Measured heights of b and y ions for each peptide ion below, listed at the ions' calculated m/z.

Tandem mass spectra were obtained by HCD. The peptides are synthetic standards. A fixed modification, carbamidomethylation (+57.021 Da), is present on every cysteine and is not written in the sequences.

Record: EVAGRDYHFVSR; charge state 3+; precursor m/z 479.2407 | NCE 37
- 175.119 / 583 y1
- 229.118 / 43 b2
- 257.143 / 31 b5++
- 262.151 / 165 y2
- 323.177 / 228 y5++
- 361.219 / 385 y3
- 404.709 / 64 y6++
- 508.288 / 1000 y4
- 513.278 / 37 b5
- 568.783 / 132 y9++
- 587.786 / 15 b10++
- 604.302 / 871 y10++
- 628.305 / 260 b6
- 645.347 / 157 y5
- 653.836 / 163 y11++
- 791.368 / 92 b7
- 808.410 / 119 y6
- 923.437 / 61 y7
- 928.427 / 28 b8

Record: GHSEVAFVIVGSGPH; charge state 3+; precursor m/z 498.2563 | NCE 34
- 156.077 / 243 y1
- 195.088 / 81 b2
- 253.130 / 368 y2
- 255.619 / 2 b5++
- 277.140 / 40 y6++
- 282.120 / 46 b3
- 291.138 / 11 b6++
- 310.151 / 249 y3
- 333.682 / 8 y7++
- 364.672 / 54 b7++
- 397.183 / 234 y4
- 411.162 / 94 b4
- 414.206 / 36 b8++
- 454.204 / 1000 y5
- 470.748 / 3 b9++
- 510.231 / 143 b5
- 553.273 / 724 y6
- 581.268 / 397 b6
- 666.357 / 266 y7
- 728.336 / 561 b7
- 765.425 / 35 y8
- 827.405 / 336 b8
- 912.494 / 11 y9
- 940.489 / 48 b9

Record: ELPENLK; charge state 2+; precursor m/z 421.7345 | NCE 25
- 147.113 / 23 y1
- 243.134 / 64 b2
- 260.197 / 13 y2
- 300.671 / 1000 y5++
- 357.213 / 15 y6++
- 374.240 / 49 y3
- 503.282 / 66 y4
- 600.335 / 708 y5
- 713.419 / 3 y6

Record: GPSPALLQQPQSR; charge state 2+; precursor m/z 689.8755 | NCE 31
- 155.081 / 201 b2
- 175.119 / 54 y1
- 242.114 / 216 b3
- 262.151 / 48 y2
- 339.166 / 31 b4
- 372.193 / 11 y6++
- 390.210 / 14 y3
- 410.203 / 102 b5
- 428.735 / 9 y7++
- 485.277 / 29 y8++
- 487.262 / 737 y4
- 523.287 / 144 b6
- 569.322 / 993 y10++
- 612.838 / 35 y11++
- 615.321 / 435 y5
- 636.372 / 107 b7
- 661.365 / 13 y12++
- 743.379 / 917 y6
- 764.430 / 57 b8
- 856.464 / 1000 y7
- 892.489 / 60 b9
- 969.548 / 585 y8
- 1040.585 / 267 y9
- 1137.637 / 493 y10
- 1224.670 / 323 y11

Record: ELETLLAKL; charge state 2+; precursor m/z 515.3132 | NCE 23
- 132.102 / 305 y1
- 243.134 / 324 b2
- 260.197 / 616 y2
- 329.729 / 66 y6++
- 331.234 / 775 y3
- 372.177 / 78 b3
- 394.250 / 123 y7++
- 444.318 / 1000 y4
- 449.766 / 91 b8++
- 450.792 / 22 y8++
- 473.224 / 43 b4
- 557.402 / 518 y5
- 586.308 / 61 b5
- 658.450 / 689 y6
- 699.392 / 68 b6
- 770.429 / 87 b7
- 787.492 / 837 y7
- 898.524 / 39 b8
- 900.576 / 28 y8

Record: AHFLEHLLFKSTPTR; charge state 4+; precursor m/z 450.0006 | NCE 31
- 175.119 / 136 y1
- 187.113 / 269 y3++
- 209.103 / 559 b2
- 237.637 / 34 y4++
- 276.167 / 204 y2
- 281.153 / 8 y5++
- 317.187 / 5 y8+++
- 345.201 / 70 y6++
- 356.172 / 139 b3
- 368.182 / 299 b6++
- 373.219 / 1000 y3
- 400.568 / 33 y10+++
- 412.901 / 18 b10+++
- 418.735 / 89 y7++
- 424.724 / 232 b7++
- 441.912 / 20 b11+++
- 443.582 / 7 y11+++
- 469.256 / 63 b4
- 474.267 / 195 y4
- 475.277 / 162 y8++
- 475.594 / 34 b12+++
- 481.266 / 137 b8++
- 481.277 / 137 y12+++
- 530.300 / 78 y13+++
- 531.819 / 111 y9++
- 554.801 / 37 b9++
- 561.299 / 404 y5
- 575.986 / 25 y14+++
- 598.298 / 139 b5
- 600.348 / 61 y10++
- 618.848 / 14 b10++
- 662.364 / 7 b11++
- 664.870 / 65 y11++
- 689.394 / 88 y6
- 721.412 / 37 y12++
- 735.357 / 91 b6
- 836.462 / 59 y7
- 848.441 / 34 b7
- 949.547 / 23 y8
- 961.525 / 27 b8
- 1062.631 / 12 y9
- 1108.594 / 10 b9

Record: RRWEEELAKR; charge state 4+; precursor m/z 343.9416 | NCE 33
- 157.108 / 57 b2++
- 175.119 / 671 y1
- 187.629 / 50 y3++
- 244.171 / 45 y4++
- 249.145 / 14 y6+++
- 250.148 / 34 b3++
- 292.159 / 39 y7+++
- 303.214 / 471 y2
- 313.210 / 40 b2
- 314.669 / 521 b4++
- 374.251 / 869 y3
- 379.191 / 884 b5++
- 443.712 / 1000 b6++
- 487.335 / 130 y4
- 500.254 / 63 b7++
- 616.378 / 18 y5
- 628.331 / 23 b4
- 757.374 / 23 b5
- 886.417 / 14 b6

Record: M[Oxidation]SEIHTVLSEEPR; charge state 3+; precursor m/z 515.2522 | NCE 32
- 175.119 / 424 y1
- 235.075 / 51 b2
- 272.172 / 797 y2
- 309.148 / 34 y5++
- 358.158 / 132 b6++
- 364.117 / 39 b3
- 401.214 / 151 y3
- 530.257 / 284 y4
- 534.278 / 195 y9++
- 614.260 / 54 b5
- 617.289 / 1000 y5
- 698.857 / 37 y12++
- 715.308 / 37 b6
- 730.373 / 870 y6
- 829.441 / 285 y7
- 930.489 / 272 y8

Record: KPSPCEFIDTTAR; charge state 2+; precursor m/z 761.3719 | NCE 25
- 175.119 / 336 y1
- 226.155 / 661 b2
- 313.187 / 418 b3
- 448.251 / 457 y4
- 605.282 / 1000 y10++
- 648.798 / 480 y11++
- 697.324 / 908 y12++
- 823.431 / 271 y7
- 1074.492 / 751 b9
- 1209.557 / 927 y10
- 1296.589 / 789 y11
- 1393.642 / 608 y12

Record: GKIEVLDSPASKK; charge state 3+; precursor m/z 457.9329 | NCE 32
- 147.113 / 122 y1
- 181.624 / 2 y3++
- 186.124 / 446 b2
- 214.629 / 9 b4++
- 217.142 / 28 y4++
- 264.163 / 17 b5++
- 265.668 / 1000 y5++
- 275.208 / 130 y2
- 299.208 / 175 b3
- 309.184 / 390 y6++
- 320.705 / 27 b6++
- 362.240 / 304 y3
- 366.698 / 45 y7++
- 378.219 / 25 b7++
- 421.735 / 14 b8++
- 423.240 / 70 y8++
- 428.250 / 258 b4
- 433.277 / 451 y4
- 472.774 / 64 y9++
- 527.319 / 684 b5
- 530.330 / 929 y5
- 537.295 / 51 y10++
- 593.838 / 68 y11++
- 617.362 / 352 y6
- 640.403 / 115 b6
- 732.389 / 435 y7
- 755.430 / 217 b7
- 842.462 / 51 b8
- 845.473 / 129 y8
- 944.541 / 76 y9
- 1010.552 / 3 b10
- 1073.584 / 18 y10

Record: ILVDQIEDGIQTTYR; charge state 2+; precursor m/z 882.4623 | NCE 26
- 175.119 / 62 y1
- 227.175 / 684 b2
- 326.244 / 104 b3
- 338.182 / 100 y2
- 439.230 / 138 y3
- 441.271 / 111 b4
- 540.278 / 248 y4
- 569.329 / 271 b5
- 662.331 / 40 y11++
- 668.336 / 392 y5
- 682.413 / 205 b6
- 719.844 / 27 y12++
- 769.378 / 91 y13++
- 781.420 / 66 y6
- 811.456 / 59 b7
- 825.920 / 53 y14++
- 838.442 / 353 y7
- 926.483 / 59 b8
- 953.469 / 427 y8
- 983.504 / 66 b9
- 1082.511 / 1000 y9
- 1096.589 / 67 b10
- 1195.595 / 456 y10
- 1224.647 / 35 b11
- 1323.654 / 142 y11
- 1325.695 / 7 b12
- 1438.681 / 313 y12
- 1537.749 / 132 y13

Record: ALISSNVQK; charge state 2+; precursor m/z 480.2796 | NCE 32
- 147.113 / 50 y1
- 185.128 / 482 b2
- 275.171 / 153 y2
- 298.213 / 37 b3
- 374.240 / 69 y3
- 385.245 / 9 b4
- 488.283 / 47 y4
- 575.315 / 219 y5
- 662.347 / 1000 y6
- 775.431 / 727 y7
- 888.515 / 16 y8